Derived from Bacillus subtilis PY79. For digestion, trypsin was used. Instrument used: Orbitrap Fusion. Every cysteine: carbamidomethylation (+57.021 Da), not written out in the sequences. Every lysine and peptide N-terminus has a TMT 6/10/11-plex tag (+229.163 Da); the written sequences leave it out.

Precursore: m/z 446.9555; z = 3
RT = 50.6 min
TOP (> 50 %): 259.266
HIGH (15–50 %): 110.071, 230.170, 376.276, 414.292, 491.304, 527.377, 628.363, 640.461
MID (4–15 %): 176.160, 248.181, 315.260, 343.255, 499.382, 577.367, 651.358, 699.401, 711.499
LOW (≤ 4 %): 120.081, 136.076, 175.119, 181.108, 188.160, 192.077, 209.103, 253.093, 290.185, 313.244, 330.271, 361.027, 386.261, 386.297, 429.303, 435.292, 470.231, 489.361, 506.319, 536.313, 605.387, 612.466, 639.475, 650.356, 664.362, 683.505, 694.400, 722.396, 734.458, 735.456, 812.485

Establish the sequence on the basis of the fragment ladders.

A precursor at m/z 446.9555 with charge 3+ means a neutral mass of 1337.845 Da.

Beginning at water plus a proton (19.018), read the y ions from the C-terminus:
y1 376.276: +357.258 = K(+229.16)
y2 491.304: +115.028 = D
y3 628.363: +137.059 = H
y4 699.401: +71.038 = A
y5 812.485: +113.084 = L/I
What remains between the final y ion and the whole peptide (MH+)? 526.37 = a stretch that the mass alone does not identify

For the b series, read from the N-terminus and start from a proton (1.007):
b1 343.255: +342.248 = L/I with the terminal +229.16
b2 414.292: +71.037 = A
b3 527.377: +113.085 = L/I
b4 640.461: +113.084 = L/I
b5 711.499: +71.038 = A
Step from the final b ion to the whole peptide (MH+ - H2O): 609.34 = a stretch that the mass alone does not identify

Peptide: IALIAHDK | calculated mass: 1337.844 Da. The mass differences alone cannot distinguish L from I.

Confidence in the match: 99%
Fragment matches:
| m/z | ion |
|---|---|
| 110.071 | imm H |
| 181.108 | internal AH-CO |
| 209.103 | internal AH |
| 230.170 | tag ion |
| 253.093 | internal HD |
| 315.260 | a1+ |
| 343.255 | b1+ |
| 376.276 | y1+ |
| 386.297 | a2+ |
| 414.292 | b2+ |
| 491.304 | y2+ |
| 499.382 | a3+ |
| 527.377 | b3+ |
| 612.466 | a4+ |
| 628.363 | y3+ |
| 640.461 | b4+ |
| 683.505 | a5+ |
| 699.401 | y4+ |
| 711.499 | b5+ |
| 812.485 | y5+ |